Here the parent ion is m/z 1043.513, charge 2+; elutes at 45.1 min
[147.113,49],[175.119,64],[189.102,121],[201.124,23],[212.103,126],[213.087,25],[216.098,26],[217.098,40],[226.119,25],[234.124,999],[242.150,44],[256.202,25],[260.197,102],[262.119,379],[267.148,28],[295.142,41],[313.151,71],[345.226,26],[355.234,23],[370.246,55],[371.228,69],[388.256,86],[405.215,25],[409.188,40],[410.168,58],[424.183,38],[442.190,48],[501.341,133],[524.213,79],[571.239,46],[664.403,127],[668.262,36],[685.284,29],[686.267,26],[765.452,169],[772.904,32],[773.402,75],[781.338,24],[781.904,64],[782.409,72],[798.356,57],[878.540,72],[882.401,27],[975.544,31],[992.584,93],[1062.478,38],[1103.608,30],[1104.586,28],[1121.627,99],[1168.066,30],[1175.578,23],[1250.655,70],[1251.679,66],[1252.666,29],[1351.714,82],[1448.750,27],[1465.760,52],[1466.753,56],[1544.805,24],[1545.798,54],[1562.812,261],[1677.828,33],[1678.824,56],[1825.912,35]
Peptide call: (cam)-GFFDPNTEENLTYLQLK
How sure: 0.70
Other contenders: anything else [0.30]
Measured neutral mass: 2085.011 Da
What each peak is: y1 147.113, PN internal 212.103, DP internal 213.087, NT internal 216.098, a2 234.124, LQ internal 242.150, y2 260.197, b2 262.119, PNT-H2O internal 295.142, PNT internal 313.151, LQL internal 355.234, y3-H2O 370.246, y3-NH3 371.228, y3 388.256, YLQ internal 405.215, b3 409.188, FFD internal 410.168, y4 501.341, b4 524.213, PNTEE internal 571.239, y5 664.403, PNTEEN internal 685.284, y6 765.452, y13-H2O²⁺ 772.904, y13-NH3²⁺ 773.402, y13²⁺ 781.904, y13²⁺+i 782.409, y7 878.540, y8-NH3 975.544, y8 992.584, y9-H2O 1103.608, y9-NH3 1104.586, y9 1121.627, y10 1250.655, y11 1351.714, y12 1465.760, y12+i 1466.753, y13-H2O 1544.805, y13-NH3 1545.798, y13 1562.812, y14 1677.828, y14+i 1678.824

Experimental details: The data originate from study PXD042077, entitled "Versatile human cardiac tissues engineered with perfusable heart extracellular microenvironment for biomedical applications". The specimen is from Sus scrofa domesticus. Sample conditions: material: decellularized heart extracellular matrix hydrogel. The peptides come from proteins digested with trypsin. Mass spectrometer: Q Exactive HF. Fragmentation method: HCD.